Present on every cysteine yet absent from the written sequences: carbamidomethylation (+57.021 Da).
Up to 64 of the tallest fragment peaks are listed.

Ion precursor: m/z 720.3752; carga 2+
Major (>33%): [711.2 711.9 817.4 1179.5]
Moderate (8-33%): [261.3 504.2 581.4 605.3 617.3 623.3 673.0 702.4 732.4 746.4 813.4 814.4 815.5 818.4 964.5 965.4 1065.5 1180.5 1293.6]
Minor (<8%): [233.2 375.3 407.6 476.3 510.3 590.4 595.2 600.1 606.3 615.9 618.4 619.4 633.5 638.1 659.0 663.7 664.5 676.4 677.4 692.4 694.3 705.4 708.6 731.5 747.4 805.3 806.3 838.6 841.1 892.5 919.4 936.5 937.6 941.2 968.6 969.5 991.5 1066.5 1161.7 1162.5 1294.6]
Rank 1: FINTFAELDELK - 99%
Modified residues: none
Chemical formula: C67H102N14O21
Theoretical neutral mass: 1438.7344 Da
Precursor error: +1.0 ppm
Intensity explained: 66%
Bonds covered: 9 of 11
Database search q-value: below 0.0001
Precursor neutral mass: 1438.736 Da
Fragment assignments: 711.2 is precursor-H2O++ | 817.4 is y7 | 1179.5 is y10 | 964.5 is y8 | 623.3 is b5 | 1180.5 is b10 | 818.4 is y7 iso1 | 605.3 is b5-H2O | 617.3 is y5 | 746.4 is y6 | 1065.5 is y9 | 581.4 is y10-H2O++ | 504.2 is y4 | 965.4 is y8 iso1 | 1293.6 is b11 | 261.3 is b2 | 618.4 is y5 iso1 | 694.3 is b6 | 375.3 is b3 | 476.3 is b4 | 590.4 is y10++ | 676.4 is b6-H2O | 233.2 is a2 | 806.3 is b7-NH3 | 1066.5 is y9 iso1 | 747.4 is y6 iso1 | 936.5 is b8 | 805.3 is b7-H2O | 595.2 is a5 | 1294.6 is b11 iso1 | 919.4 is b8-NH3

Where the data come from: Sampled organism(s): Magallana gigas. Conditions of this sample: material: gill mitochondria; extract: phosphoprotein-enriched mitochondrial proteins. Enzymatic digestion was performed using trypsin. MS2 resolution: low (0.5 m/z tolerance).